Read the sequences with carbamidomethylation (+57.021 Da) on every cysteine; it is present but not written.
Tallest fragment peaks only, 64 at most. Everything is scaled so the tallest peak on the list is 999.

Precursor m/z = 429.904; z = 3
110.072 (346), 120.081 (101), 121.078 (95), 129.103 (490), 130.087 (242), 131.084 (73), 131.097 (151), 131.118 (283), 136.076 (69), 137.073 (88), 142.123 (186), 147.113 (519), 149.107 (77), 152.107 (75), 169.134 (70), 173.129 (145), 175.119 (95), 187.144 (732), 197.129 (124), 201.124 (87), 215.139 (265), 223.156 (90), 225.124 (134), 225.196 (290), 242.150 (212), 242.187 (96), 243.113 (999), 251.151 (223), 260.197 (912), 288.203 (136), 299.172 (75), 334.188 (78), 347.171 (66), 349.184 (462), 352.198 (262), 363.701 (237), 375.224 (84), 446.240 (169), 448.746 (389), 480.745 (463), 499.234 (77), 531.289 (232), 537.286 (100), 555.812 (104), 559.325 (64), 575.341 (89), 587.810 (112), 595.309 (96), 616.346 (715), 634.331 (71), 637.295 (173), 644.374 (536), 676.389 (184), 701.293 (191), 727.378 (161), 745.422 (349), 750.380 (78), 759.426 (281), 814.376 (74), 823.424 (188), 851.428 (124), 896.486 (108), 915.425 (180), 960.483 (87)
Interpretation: ITLHM[Oxidation]TSLDLK 0.99
Formula: C56H98N14O18S; Explained intensity: 45%; Species: Arabidopsis thaliana
Fragment annotation:
110.072: imm(H)
129.103: y(1)-H2O
130.087: y(1)-NH3
147.113: y(1)
187.144: a(2)
197.129: b(2)-H2O
215.139: b(2)
242.187: y(2)-H2O
260.197: y(2)
334.188: int. TLH-H2O
352.198: int. TLH
375.224: y(3)
448.746: y(8)-CH4SO++
480.745: y(8)++
499.234: int. TLHM[Oxidation]
537.286: y(9)++
555.812: y(10)-CH4SO++
575.341: y(5)
587.810: y(10)++
676.389: y(6)
759.426: y(7)-CH4SO
823.424: y(7)
896.486: y(8)-CH4SO
960.483: y(8)

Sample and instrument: Organism(s): Arabidopsis thaliana. The sample: material: aerial parts; treatment: wind 4 m/s for 5 min; genotype: MKK1-TurboID transgenic. Spectra from Orbitrap Fusion Lumos.